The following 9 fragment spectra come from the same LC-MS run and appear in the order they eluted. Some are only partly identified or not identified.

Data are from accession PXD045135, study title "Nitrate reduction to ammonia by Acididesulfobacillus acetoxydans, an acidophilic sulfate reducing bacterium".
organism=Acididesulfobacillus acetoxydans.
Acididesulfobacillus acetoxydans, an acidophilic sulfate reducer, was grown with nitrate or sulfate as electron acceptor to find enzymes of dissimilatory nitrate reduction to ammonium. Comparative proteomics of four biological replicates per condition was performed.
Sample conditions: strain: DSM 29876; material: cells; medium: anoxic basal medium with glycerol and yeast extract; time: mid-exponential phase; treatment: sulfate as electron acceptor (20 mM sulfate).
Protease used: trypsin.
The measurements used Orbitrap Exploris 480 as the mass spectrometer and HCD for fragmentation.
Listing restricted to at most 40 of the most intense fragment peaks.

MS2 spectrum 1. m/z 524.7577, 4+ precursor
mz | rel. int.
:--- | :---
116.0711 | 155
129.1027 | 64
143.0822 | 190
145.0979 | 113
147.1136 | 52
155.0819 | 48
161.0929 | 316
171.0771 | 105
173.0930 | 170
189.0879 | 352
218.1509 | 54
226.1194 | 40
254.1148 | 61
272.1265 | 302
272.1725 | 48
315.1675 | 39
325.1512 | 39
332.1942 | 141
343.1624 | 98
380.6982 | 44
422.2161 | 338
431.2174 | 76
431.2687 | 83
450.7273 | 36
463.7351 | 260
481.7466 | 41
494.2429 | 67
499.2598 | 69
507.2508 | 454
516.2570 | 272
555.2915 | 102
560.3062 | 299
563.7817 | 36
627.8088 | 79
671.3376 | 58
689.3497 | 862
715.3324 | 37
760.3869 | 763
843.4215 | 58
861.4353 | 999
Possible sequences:
1. VKDEAGGGQGAEAGGKEPGEPR: 0.90
Chemical formula: C85H138N28O34
Share of listed intensity explained: 8%
Peak identities:
463.7351: y9++
555.2915: y5+
627.8088: y13++
499.2598: y10++
272.1725: y2+
563.7817: y11++

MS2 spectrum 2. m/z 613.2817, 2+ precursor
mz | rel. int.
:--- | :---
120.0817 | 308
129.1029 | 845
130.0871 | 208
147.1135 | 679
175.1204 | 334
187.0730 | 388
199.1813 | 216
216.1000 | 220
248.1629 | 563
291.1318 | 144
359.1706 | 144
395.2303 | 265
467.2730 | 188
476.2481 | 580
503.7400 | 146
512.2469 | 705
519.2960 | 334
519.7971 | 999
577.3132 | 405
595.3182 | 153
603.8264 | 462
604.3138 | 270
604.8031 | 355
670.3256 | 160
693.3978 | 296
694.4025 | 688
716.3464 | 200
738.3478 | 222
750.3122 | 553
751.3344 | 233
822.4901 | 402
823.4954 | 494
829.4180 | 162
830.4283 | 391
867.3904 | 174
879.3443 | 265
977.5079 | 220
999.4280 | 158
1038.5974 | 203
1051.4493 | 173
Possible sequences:
1. SDREFDETAR: 0.99
Chemical formula: C49H76N16O21
Share of listed intensity explained: 24%
Peak identities:
512.2469: y8++
476.2481: y4+
750.3122: b6+
175.1204: y1+
120.0817: imm(F)
738.3478: y6+
867.3904: y7+
1051.4493: b9+
503.7400: y8-NH3++
359.1706: b3+

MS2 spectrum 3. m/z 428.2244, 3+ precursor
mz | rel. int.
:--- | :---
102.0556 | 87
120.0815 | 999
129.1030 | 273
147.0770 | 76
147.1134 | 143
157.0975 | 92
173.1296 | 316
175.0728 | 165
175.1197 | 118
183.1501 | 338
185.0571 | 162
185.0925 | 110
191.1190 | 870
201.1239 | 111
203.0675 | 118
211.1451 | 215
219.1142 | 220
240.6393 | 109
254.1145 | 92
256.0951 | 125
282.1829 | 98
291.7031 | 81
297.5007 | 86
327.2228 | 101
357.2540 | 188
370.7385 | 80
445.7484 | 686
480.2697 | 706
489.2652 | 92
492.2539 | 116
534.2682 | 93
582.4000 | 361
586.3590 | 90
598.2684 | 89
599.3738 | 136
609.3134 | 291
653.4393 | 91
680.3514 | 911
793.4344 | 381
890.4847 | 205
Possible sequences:
1. AFSSPLAEPHAR: 0.99
Chemical formula: C57H87N17O17
Share of listed intensity explained: 70%
Peak identities:
120.0815: imm(F)
680.3514: y6+
191.1190: a2+
480.2697: y4+
445.7484: y8++
793.4344: y7+
183.1501: int(PL-CO)
609.3134: y5+
219.1142: b2+
211.1451: int(PL)
890.4847: y8+
175.0728: int(SS)
175.1197: y1+
185.0925: int(SP)
240.6393: y4++
282.1829: int(PLA)
157.0975: int(SP-CO)
489.2652: y9++
102.0556: imm(E)
147.0770: int(SS-CO)

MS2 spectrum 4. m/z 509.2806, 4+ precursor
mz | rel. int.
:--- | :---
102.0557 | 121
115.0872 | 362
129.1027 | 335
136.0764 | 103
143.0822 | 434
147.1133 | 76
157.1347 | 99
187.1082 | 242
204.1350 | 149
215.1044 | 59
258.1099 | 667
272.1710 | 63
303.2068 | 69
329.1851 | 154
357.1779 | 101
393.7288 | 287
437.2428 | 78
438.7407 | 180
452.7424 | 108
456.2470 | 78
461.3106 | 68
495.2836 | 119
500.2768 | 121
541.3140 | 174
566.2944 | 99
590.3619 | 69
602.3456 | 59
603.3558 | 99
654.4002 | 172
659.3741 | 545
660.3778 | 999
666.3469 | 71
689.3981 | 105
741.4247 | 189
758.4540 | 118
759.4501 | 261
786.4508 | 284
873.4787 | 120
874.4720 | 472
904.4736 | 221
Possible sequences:
1. ALKDFEGKGNAAELESVKK: 0.60
2. something unlisted: 0.40
Peak identities:
129.1027: y1-H2O+
102.0557: imm(E)
157.1347: a2+
566.2944: b11++
147.1133: y1+
590.3619: y5+
461.3106: y4+

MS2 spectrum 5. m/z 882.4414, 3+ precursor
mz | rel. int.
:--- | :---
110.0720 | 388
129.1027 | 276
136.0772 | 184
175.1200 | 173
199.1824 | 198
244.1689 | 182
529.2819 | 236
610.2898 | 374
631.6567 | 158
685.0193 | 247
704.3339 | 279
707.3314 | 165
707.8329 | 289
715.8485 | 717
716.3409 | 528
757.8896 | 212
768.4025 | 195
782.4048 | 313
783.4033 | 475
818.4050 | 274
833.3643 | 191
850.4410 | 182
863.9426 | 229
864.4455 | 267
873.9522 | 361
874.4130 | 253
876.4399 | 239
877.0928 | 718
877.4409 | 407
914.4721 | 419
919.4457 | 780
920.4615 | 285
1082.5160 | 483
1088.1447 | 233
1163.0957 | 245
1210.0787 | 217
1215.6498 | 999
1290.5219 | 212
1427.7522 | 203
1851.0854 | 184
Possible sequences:
1. ILGLDTRPSFDPNHYTSTTPEQR: 0.90
Chemical formula: C115H177N33O39
Share of listed intensity explained: 51%
Peak identities:
1215.6498: b11+
919.4457: y8+
715.8485: y12++
1082.5160: y9+
914.4721: b16++
110.0720: imm(H)
610.2898: y10++
782.4048: b14++
818.4050: y7+
864.4455: b15++ iso1
876.4399: precursor-H2O+++
529.2819: y4+
863.9426: b15++
1210.0787: y21++
199.1824: a2+
136.0772: imm(Y)
175.1200: y1+
707.3314: y12-NH3++

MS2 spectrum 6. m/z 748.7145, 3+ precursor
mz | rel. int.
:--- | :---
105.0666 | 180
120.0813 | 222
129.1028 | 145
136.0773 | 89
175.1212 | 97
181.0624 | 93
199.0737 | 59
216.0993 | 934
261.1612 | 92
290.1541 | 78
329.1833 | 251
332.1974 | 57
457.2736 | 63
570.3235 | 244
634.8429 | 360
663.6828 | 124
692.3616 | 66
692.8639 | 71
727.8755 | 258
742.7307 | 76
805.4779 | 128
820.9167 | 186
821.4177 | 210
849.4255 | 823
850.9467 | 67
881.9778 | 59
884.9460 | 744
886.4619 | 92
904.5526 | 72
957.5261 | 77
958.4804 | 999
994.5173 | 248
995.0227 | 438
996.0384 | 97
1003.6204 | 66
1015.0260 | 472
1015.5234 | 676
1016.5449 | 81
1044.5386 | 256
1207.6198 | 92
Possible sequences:
1. SQIFAGWADEPEVRNQIQR: 0.99
Chemical formula: C98H150N30O31
Share of listed intensity explained: 73%
Peak identities:
958.4804: y16++
216.0993: b2+
849.4255: y14++
884.9460: y15++
1015.5234: y17++ iso1
1015.0260: y17++
634.8429: y10++
727.8755: y12++
329.1833: b3+
570.3235: y9++
120.0813: imm(F)
821.4177: y13++ iso1
820.9167: y13++
175.1212: y1+
261.1612: int(IF)
692.8639: y11++ iso1
692.3616: y11++
457.2736: y7++
199.0737: b2-NH3+
332.1974: int(IFA)

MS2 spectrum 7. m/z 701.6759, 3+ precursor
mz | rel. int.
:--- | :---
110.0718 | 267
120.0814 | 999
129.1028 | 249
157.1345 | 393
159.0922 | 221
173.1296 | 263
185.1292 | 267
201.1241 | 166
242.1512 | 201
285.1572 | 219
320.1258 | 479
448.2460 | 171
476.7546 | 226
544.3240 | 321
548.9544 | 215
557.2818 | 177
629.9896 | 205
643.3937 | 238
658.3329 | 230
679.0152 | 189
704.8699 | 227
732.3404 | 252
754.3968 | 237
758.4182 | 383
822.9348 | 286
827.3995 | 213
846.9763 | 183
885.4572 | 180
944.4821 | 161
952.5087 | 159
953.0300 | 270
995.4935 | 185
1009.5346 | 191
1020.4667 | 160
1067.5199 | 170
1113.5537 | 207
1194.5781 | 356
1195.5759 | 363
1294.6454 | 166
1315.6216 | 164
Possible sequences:
1. DGFIQQVDSPMNLYNHPK: 0.90
Chemical formula: C93H139N25O29S
Share of listed intensity explained: 33%
Peak identities:
120.0814: imm(F)
320.1258: b3+
110.0718: imm(H)
129.1028: y1-H2O+
754.3968: y6-NH3+
658.3329: y5+
827.3995: y14-NH3++
1113.5537: y9+
885.4572: y7+
557.2818: y9++
1315.6216: y11+

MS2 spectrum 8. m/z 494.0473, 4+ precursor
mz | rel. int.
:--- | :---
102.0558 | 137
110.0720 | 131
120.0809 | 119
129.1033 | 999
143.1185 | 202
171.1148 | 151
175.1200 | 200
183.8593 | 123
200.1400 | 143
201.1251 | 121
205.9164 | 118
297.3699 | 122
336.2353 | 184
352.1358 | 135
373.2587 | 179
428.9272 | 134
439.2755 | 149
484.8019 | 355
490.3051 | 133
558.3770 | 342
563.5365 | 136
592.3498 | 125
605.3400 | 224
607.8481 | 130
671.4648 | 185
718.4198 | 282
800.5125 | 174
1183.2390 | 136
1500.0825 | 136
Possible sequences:
1. AKVIHIDIDPAEIGKVVR: 0.90
Chemical formula: C89H153N25O25
Share of listed intensity explained: 36%
Peak identities:
484.8019: y9++
558.3770: y5+
175.1200: y1+
671.4648: y6+
336.2353: y6++
373.2587: y3+
800.5125: y7+
200.1400: b2+
102.0558: imm(E)
110.0720: imm(H)

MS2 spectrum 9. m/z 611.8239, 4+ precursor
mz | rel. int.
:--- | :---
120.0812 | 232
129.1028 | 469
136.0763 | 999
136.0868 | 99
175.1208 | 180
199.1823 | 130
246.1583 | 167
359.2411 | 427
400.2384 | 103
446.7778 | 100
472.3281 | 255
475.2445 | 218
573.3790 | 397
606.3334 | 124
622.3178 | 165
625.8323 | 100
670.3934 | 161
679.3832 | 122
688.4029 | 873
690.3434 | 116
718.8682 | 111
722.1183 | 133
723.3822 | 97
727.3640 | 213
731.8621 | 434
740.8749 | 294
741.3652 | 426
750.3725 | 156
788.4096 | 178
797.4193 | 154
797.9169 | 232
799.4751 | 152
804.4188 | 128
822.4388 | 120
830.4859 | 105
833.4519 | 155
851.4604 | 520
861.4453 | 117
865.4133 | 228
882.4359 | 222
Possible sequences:
1. RGNFFGADKISGETLYDTILAR: 0.99
Chemical formula: C109H170N30O34
Share of listed intensity explained: 69%
Peak identities:
136.0763: imm(Y)
688.4029: y6+
851.4604: y7+
731.8621: b14-H2O++
359.2411: y3+
573.3790: y5+
740.8749: b14++
472.3281: y4+
120.0812: imm(F)
797.9169: b15++ iso1
865.4133: b8+
475.2445: b4+
175.1208: y1+
788.4096: b15-H2O++
246.1583: y2+
622.3178: b5+
670.3934: y6-H2O+
750.3725: b7+
833.4519: y7-H2O+
797.4193: b15++
690.3434: b13++
625.8323: b12++